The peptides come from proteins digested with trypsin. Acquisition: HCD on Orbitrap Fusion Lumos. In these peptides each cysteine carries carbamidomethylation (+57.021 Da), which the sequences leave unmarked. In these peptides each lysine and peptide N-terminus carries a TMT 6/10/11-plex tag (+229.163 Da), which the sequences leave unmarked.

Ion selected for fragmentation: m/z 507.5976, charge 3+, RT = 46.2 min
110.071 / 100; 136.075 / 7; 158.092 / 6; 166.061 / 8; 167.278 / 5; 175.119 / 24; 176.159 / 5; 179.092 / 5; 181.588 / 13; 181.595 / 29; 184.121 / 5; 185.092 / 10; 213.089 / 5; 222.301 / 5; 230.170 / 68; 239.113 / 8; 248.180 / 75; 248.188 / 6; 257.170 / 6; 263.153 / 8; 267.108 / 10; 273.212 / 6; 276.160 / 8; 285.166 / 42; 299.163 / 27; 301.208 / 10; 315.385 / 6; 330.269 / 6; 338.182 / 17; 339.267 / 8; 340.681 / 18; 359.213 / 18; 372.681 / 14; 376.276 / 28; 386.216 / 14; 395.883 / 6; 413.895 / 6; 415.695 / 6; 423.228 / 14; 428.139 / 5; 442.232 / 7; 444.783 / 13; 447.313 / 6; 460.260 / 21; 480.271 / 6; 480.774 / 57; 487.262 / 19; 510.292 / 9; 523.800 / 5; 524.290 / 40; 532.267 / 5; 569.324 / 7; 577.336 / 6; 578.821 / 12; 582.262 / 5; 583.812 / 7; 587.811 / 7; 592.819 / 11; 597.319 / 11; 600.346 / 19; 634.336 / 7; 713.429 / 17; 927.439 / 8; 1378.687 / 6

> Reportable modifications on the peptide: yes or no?
Yes, record oxidation on M4 and oxidation on M9.

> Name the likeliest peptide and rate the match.
* ETHM(+15.99)LITQM(+15.99)R [high, 90%]

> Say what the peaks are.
{"110.07": "imm. H", "158.09": "y1-NH3", "175.12": "y1", "230.17": "cleaved tag", "299.16": "b3²⁺", "359.21": "b1", "372.68": "b4²⁺", "386.22": "y3-CH4SO", "460.26": "b2", "487.26": "y4-CH4SO", "569.32": "a3", "597.32": "b3", "600.35": "y5-CH4SO", "713.43": "y6-CH4SO"}

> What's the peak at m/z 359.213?
m/z 359.213 = b1; the first residue (E), charge 1+.

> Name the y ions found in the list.
y1.

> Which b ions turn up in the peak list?
b1, b2, b3 and b4.

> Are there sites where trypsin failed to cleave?
None.